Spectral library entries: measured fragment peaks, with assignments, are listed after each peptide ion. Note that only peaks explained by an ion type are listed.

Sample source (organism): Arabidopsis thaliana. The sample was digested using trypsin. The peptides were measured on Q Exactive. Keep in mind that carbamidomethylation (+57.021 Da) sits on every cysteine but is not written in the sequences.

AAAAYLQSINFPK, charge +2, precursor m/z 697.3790
(505.275, 246) y4
(618.363, 125) y5
(705.394, 525) y6
(816.432, 256) y7-NH3
(833.456, 695) y7
(946.537, 949) y8
(1109.600, 1000) y9
(1180.642, 431) y10
Match probability: 99%